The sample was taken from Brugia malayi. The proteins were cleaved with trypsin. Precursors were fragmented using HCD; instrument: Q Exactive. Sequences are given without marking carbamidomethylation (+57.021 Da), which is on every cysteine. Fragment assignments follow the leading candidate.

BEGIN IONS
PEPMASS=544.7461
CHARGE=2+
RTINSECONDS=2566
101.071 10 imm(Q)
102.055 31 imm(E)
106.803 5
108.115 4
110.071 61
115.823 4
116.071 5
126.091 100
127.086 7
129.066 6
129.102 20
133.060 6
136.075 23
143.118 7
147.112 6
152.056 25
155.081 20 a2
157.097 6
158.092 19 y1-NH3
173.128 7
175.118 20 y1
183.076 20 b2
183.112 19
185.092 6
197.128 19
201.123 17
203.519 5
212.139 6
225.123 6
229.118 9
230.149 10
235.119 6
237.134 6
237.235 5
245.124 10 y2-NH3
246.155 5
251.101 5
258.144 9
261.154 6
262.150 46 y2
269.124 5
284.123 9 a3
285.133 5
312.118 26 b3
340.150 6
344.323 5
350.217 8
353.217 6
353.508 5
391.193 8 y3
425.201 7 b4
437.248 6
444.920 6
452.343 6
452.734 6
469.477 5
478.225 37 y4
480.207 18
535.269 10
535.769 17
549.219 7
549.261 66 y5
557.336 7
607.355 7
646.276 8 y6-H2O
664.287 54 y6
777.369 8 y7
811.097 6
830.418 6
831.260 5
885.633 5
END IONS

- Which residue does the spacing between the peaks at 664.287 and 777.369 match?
  Observed 113.082, residue mass 113.084, matched to leucine or isoleucine (L/I).

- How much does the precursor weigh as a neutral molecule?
  Computed: 1087.478 Da. Method: (m/z − 1.00728) × 2.

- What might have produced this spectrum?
    [-17.0265]-QAELDASESR, 0.99

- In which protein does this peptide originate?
  Bm3307 (bma-unc-54.1, A0A0H5S2M8), residues 1694 to 1703; number of other genes with the same peptide: 3.

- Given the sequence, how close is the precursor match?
  Calc. m/z 544.7464, error -0.5 ppm.

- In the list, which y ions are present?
  y1, y2, y3, y4, y5, y6 and y7.

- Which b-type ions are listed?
  b2, b3 and b4.